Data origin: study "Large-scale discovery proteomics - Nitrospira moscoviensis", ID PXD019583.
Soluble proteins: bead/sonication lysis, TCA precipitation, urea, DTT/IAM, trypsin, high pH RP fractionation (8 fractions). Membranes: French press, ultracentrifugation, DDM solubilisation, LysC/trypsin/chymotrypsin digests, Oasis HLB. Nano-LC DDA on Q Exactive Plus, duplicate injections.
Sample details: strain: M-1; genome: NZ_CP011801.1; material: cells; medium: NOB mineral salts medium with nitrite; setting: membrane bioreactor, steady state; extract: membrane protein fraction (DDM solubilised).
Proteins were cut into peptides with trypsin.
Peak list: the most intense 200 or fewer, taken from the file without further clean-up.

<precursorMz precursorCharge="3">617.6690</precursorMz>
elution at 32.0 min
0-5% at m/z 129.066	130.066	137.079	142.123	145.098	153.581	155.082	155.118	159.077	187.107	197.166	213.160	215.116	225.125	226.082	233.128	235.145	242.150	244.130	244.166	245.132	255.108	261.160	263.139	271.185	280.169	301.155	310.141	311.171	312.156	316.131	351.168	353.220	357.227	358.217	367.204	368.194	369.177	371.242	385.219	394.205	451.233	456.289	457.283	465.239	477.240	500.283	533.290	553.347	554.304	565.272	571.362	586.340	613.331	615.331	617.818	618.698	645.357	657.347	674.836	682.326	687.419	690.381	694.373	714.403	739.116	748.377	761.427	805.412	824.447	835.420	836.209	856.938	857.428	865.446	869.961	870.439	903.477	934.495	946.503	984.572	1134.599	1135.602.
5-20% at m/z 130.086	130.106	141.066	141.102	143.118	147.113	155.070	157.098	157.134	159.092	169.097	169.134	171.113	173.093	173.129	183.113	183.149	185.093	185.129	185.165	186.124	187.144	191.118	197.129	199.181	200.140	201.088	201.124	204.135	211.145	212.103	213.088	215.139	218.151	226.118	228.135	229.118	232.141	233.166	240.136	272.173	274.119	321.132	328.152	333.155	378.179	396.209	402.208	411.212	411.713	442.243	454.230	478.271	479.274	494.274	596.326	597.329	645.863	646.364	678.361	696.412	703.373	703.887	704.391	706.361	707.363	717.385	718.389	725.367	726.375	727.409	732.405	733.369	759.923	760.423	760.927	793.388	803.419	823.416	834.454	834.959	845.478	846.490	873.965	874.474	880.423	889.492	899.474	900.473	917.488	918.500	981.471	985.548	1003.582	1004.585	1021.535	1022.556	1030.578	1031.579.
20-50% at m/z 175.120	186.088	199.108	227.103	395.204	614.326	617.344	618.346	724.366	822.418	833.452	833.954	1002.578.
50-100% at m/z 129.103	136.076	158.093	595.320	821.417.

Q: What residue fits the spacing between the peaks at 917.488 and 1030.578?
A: A residue mass of 113.084, that of leucine or isoleucine (L/I), matches the observed gap of 113.090.

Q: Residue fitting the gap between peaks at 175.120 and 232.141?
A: The difference is 57.021, which corresponds to glycine (G), residue mass 57.021.

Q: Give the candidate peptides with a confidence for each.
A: NAFLDRLSLPETVYGR
Certainty: fairly high, 90%

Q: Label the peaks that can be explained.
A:
- y1, 175.120
- y2, 232.141
- y3, 395.204
- y4, 494.274
- y5, 595.320
- y6, 724.366
- y7, 821.417
- y7^2, 411.212
- y8, 934.495
- y9, 1021.535
- y11^2, 645.863
- y12^2, 703.373
- y13^2, 759.923
- y14^2, 833.452
- b2, 186.088
- b3, 333.155
- b8, 917.488
- b9, 1030.578
- y2-NH3, 215.116
- y3-NH3, 378.179
- y7-H2O^2, 402.208
- y12-H2O^2, 694.373
- y14-H2O^2, 824.447
- b3-NH3, 316.131
- b8-H2O, 899.474
- a2, 158.093
- a8, 889.492
- a9, 1002.578
- internal LS-CO, 173.129
- internal LS-H2O, 183.113
- internal LP-CO, 183.149
- internal PE-CO, 199.108
- internal LS, 201.124
- internal LP, 211.145
- internal PE, 227.103
- internal LD, 229.118
- internal FL-CO, 233.166
- internal VY-CO, 235.145
- internal FL, 261.160
- internal VY, 263.139
- internal PET-H2O, 310.141
- internal PET, 328.152
- internal RLS, 357.227
- internal LDR, 385.219
- imm(Y), 136.076
- imm(Y) M+1, 137.079
- y3 M+1, 396.209
- y7^2 M+1, 411.713
- y5 M+1, 596.326
- y5 M+2, 597.329
- y11^2 M+1, 646.364
- y6 M+1, 725.367
- y6 M+2, 726.375
- y13^2 M+1, 760.423
- y13^2 M+2, 760.927
- y13^2 M+3, 761.427
- y7 M+1, 822.418
- y7 M+2, 823.416
- y14^2 M+1, 833.954
- y14^2 M+2, 834.454
- y14^2 M+3, 834.959
- b8-H2O M+1, 900.473
- b8 M+1, 918.500
- a9 M+1, 1003.582
- a9 M+2, 1004.585
- b9 M+1, 1031.579

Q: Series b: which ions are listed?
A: b2, b3, b8 and b9.

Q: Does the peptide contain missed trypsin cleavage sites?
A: 1; cleavage was missed after R6.